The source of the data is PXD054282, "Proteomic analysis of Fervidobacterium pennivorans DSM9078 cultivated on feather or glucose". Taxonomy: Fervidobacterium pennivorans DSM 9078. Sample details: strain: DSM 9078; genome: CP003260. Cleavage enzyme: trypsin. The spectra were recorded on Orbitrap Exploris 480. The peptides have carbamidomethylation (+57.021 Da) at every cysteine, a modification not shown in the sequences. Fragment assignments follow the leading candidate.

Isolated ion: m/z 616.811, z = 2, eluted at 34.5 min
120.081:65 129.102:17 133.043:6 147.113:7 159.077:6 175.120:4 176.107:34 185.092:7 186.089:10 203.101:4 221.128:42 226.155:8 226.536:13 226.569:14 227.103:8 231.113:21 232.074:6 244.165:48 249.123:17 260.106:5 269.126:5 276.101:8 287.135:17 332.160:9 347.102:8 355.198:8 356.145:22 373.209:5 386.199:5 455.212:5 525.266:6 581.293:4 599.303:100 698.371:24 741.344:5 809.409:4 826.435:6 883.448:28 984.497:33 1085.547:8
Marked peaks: 120.08 immonium F, 129.10 y1-H2O, 147.11 y1, 159.08 int(TG), 185.09 int(TT-H2O), 203.10 int(TT), 221.13 a2, 226.16 y2-H2O, 227.10 int(PE), 231.11 b2-H2O, 244.17 y2, 249.12 b2, 269.13 int(TGQ-H2O), 287.14 int(TGQ), 332.16 b3-H2O, 355.20 y3-H2O, 356.15 int(PEQ[Deamidated]), 373.21 y3, 455.21 int(VPEQ[Deamidated]), 581.29 y5-H2O, 599.30 y5, 698.37 y6, 809.41 y7-NH3, 826.44 y7, 883.45 y8, 984.50 y9, 1085.55 y10
Proposed peptide: FTTGQVPEQ[Deamidated]PK
Probability correct: 99%
Modifications: deamidation on Q9; Calculated monoisotopic mass: 1231.6085 Da; Matched intensity: 81%; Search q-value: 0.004; Protein: Fibronectin type-III domain-containing protein (Ferpe_1845, H9UEF3); Residues: 641-651; Neutral mass: 1231.607 Da